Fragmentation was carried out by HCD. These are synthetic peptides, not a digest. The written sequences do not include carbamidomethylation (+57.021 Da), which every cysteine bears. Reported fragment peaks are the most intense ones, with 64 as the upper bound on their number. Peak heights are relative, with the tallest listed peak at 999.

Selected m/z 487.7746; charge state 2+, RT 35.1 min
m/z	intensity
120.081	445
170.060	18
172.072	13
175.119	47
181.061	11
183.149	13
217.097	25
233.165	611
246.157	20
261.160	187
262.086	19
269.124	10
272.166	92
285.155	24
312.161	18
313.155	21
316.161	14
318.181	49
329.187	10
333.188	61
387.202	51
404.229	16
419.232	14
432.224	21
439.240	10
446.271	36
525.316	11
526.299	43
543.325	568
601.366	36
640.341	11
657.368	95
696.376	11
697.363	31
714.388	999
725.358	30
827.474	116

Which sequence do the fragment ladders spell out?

Precursor m/z = 487.7746, charge = 2+, neutral mass = 973.535 Da.

y-ion series, C-terminus onward, starting at 19.018 (water plus a proton):
y1 175.119: +156.101 = R
y2 246.157: +71.038 = A
y3 333.188: +87.031 = S
y4 446.271: +113.083 = L/I
y5 543.325: +97.054 = P
y6 657.368: +114.043 = N
y7 714.388: +57.020 = G
y8 827.474: +113.086 = L/I
Last y ion to MH+: 147.07 = F

The b ions, taken from the N-terminus, build up from a proton (1.007):
b2 261.160: +260.153 = a gap that may be F + L/I (this step gives no order)
b3 318.181: +57.021 = G
b4 432.224: +114.043 = N

Answer: the peptide is FLGNPLSAR, with calculated mass 973.535 Da. Note that the steps do not separate L from I.

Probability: 0.99
Annotation:
- 120.081: immonium F
- 172.072: internal GN
- 175.119: y1
- 233.165: a2
- 246.157: y2
- 261.160: b2
- 269.124: internal GNP
- 272.166: y5++
- 285.155: internal LGN
- 316.161: y3-NH3
- 318.181: b3
- 329.187: y6++
- 333.188: y3
- 404.229: a4
- 432.224: b4
- 446.271: y4
- 525.316: y5-H2O
- 526.299: y5-NH3
- 543.325: y5
- 640.341: y6-NH3
- 657.368: y6
- 696.376: y7-H2O
- 697.363: y7-NH3
- 714.388: y7
- 827.474: y8